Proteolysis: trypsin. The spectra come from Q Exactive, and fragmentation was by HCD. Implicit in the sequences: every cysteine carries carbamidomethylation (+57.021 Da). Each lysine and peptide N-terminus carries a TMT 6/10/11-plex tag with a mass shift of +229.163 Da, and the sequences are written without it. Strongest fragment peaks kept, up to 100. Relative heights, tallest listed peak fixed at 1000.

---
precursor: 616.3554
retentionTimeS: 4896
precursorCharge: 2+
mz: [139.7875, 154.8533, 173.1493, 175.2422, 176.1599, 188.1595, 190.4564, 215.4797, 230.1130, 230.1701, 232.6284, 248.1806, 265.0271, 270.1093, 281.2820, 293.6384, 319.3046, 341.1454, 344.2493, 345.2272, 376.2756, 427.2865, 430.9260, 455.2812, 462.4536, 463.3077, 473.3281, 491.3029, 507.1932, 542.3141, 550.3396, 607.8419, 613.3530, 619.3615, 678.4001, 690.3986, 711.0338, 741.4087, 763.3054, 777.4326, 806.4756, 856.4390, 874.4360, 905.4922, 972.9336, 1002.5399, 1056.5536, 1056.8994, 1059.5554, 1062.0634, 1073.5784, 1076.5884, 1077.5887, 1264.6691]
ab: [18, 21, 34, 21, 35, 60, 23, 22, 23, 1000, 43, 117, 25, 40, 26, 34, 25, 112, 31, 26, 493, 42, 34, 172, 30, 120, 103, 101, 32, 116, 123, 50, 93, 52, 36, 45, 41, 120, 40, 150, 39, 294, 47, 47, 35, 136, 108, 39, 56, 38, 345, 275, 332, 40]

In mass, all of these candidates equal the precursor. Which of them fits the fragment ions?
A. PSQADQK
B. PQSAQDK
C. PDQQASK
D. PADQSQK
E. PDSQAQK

B: PQSAQDK. The matched b and y ions number 7 for A, 11 for B, 4 for C, 3 for D and 3 for E.

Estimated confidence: confident
Labelled peaks: 376.2756 = y1, 491.3029 = y2, 619.3615 = y3, 690.3986 = y4, 777.4326 = y5, 905.4922 = y6, 455.2812 = b2, 542.3141 = b3, 613.3530 = b4, 741.4087 = b5, 856.4390 = b6, 427.2865 = a2, 607.8419 = precursor-NH3(2+), 230.1701 = cleaved tag